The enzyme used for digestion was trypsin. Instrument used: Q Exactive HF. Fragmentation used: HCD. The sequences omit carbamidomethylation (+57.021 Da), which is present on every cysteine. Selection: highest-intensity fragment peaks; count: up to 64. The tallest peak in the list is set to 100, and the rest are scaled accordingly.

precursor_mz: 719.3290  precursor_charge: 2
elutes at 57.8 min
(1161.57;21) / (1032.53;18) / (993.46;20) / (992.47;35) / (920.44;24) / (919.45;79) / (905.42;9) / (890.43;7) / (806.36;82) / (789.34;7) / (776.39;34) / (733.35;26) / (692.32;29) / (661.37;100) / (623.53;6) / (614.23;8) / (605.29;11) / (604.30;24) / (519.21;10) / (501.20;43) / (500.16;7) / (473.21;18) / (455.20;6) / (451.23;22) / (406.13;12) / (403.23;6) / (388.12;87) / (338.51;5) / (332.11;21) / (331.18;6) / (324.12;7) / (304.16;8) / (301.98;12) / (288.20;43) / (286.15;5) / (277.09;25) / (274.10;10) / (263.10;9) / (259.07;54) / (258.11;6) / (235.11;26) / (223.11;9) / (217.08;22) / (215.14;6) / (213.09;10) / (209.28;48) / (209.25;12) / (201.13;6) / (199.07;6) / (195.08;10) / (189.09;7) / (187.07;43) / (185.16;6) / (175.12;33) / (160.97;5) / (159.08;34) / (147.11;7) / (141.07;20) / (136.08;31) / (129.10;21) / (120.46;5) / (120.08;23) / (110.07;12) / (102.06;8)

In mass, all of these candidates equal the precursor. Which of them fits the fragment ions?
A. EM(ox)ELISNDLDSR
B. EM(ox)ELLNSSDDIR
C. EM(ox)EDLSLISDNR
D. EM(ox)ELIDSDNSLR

B, EM(ox)ELLNSSDDIR. Per candidate, the matched b and y ions number 9 for A, 12 for B, 6 for C and 10 for D.

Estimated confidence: 99%
Marked peaks: 175.12 -> y1, 288.20 -> y2, 403.23 -> y3, 605.29 -> y5, 692.32 -> y6, 806.36 -> y7, 919.45 -> y8, 1032.53 -> y9, 1161.57 -> y10, 277.09 -> b2, 406.13 -> b3, 519.21 -> b4, 789.34 -> y7-NH3, 213.09 -> b2-CH4SO, 259.07 -> b2-H2O, 388.12 -> b3-H2O, 501.20 -> b4-H2O, 102.06 -> a1